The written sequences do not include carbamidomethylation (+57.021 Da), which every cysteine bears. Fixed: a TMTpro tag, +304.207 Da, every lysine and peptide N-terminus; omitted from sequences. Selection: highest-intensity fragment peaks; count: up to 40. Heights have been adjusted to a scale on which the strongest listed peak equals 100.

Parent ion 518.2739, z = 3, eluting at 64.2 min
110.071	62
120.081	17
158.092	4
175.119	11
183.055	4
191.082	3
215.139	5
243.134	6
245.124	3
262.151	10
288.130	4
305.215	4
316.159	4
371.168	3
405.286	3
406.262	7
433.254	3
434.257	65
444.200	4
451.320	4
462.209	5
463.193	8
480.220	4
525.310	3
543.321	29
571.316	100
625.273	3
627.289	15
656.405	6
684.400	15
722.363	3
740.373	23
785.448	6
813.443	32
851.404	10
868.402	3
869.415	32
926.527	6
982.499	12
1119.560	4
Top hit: EHLELFW[+31.9898]SR 90%
Modifications: dioxidation on W7
Molecular formula: C65[13C]7H106N16[15N]2O20
Calculated mass: 1551.8006 Da
Error: -0.5 ppm
Explained intensity: 93%
Cleavages seen: 8 of 8
Observed mass: 1551.800 Da
Residues the ladder does not order: none
Ions assigned: immonium H 110.071; immonium F 120.081; y1-NH3 158.092; y1 175.119; internal LE-CO 215.139; internal LE 243.134; y2-NH3 245.124; y2 262.151; intact tag 305.215; a1 406.262; b1 434.257; y3-H2O 462.209; y3-NH3 463.193; y3 480.220; a2 543.321; b2 571.316; y4 627.289; a3 656.405; b3 684.400; y5-H2O 722.363; y5 740.373; a4 785.448; b4 813.443; y6-H2O 851.404; y6 869.415; b5 926.527; y7 982.499; y8 1119.560

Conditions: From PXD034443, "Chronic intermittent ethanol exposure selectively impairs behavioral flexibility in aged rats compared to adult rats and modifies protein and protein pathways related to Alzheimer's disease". organism=Rattus norvegicus. Experimental condition: material: hippocampus; time: aged (70 weeks old at start); tmt mix: ethanol gavage and water gavage rats; fraction: 6. Protease used: trypsin. Analysis was carried out on Q Exactive HF.